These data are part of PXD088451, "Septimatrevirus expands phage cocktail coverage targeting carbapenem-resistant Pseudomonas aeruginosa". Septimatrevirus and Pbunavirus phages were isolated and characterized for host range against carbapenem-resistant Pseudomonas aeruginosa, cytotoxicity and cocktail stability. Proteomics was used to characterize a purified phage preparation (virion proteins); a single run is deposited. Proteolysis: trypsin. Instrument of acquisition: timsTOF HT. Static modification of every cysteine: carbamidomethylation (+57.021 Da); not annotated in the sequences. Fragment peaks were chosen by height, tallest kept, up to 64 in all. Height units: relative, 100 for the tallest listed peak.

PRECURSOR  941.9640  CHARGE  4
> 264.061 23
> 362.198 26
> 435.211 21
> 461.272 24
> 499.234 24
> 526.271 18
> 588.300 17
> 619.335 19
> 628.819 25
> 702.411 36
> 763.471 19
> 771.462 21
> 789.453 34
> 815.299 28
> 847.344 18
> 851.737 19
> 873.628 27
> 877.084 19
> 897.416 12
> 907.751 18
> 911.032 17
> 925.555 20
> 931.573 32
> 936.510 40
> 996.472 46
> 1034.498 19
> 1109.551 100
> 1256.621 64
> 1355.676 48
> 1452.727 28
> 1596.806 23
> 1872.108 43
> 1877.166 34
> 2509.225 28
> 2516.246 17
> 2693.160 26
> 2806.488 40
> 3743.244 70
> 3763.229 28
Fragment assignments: y3 at 362.198, y4 at 461.272, y6 at 702.411, y7 at 789.453, y8 at 936.510, y14 at 1452.727, y16 at 1596.806, y25 at 2509.225, b9 at 996.472, b10 at 1109.551, b11 at 1256.621, b12 at 1355.676, y18-17^2 at 897.416
What it could be:
1. NQEPEDALVLFVEDVNAAVDGSTDGGSVFSQLVQSK: probable, 90%
PTMs: none | Molecular formula: C162H254N42O61 | Explained intensity: 44% | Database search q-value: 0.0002 | Measured neutral mass: 3763.827 Da | Order not fixed by the main ion series: N1-V9, E13-D20, G21-S22, T23-V28, Q31-L32, Q34-K36